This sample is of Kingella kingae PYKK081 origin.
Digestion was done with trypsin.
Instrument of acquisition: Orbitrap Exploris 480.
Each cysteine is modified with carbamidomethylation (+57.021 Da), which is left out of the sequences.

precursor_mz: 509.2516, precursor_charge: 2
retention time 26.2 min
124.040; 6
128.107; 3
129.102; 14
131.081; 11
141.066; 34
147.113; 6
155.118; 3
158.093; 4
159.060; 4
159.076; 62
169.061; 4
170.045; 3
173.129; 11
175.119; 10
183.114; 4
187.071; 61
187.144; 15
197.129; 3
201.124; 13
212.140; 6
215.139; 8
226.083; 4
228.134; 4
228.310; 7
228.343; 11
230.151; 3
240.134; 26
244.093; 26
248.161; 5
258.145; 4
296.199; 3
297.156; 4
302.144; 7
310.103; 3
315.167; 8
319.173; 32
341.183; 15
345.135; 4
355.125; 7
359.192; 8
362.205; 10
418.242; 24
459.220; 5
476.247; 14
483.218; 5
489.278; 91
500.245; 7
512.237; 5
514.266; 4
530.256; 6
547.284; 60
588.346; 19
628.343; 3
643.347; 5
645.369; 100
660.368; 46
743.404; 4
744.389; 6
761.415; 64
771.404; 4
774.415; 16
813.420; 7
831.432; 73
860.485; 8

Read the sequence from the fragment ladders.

The neutral mass calculated from the precursor m/z 509.2516 and charge 2+ is 1016.489 Da.

From the C-terminus, the y series, with water plus one proton (19.018) as its origin:
y1 175.119: +156.101 = R
y3 319.173: +144.054 = possibly G + S
y4 418.242: +99.069 = V
y5 489.278: +71.036 = A
y6 588.346: +99.068 = V
y7 645.369: +57.023 = G
y8 774.415: +129.046 = E
y9 831.432: +57.017 = G
From the final y ion to the whole peptide (MH+): 186.06 = possibly W, or A + D, or E + G

b series read N-terminus first; origin at a proton (1.007):
b(n) 187.071: +186.064 = possibly W, or A + D, or E + G
b(n) 244.093: +57.022 = G

The steps fix (186.064 Da)GEGVAV(144.054 Da)R, where a mass stands for residues that they leave open.

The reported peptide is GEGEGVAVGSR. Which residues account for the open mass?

GE weighs 186.064, for the gap of 186.064.
GS weighs 144.053, for the gap of 144.054.
The peptide's calculated mass is 1016.489 Da.

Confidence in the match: confident
Identified fragments: 175.119 y_1, 319.173 y_3, 418.242 y_4, 489.278 y_5, 588.346 y_6, 645.369 y_7, 774.415 y_8, 831.432 y_9, 187.071 b_2, 244.093 b_3, 158.093 y_1-NH3, 302.144 y_3-NH3, 628.343 y_7-NH3, 813.420 y_9-H2O, 169.061 b_2-H2O, 226.083 b_3-H2O, 355.125 b_4-H2O, 159.076 a_2, 500.245 prec-H2O++, 228.134 GVA internal, 315.167 AVGS internal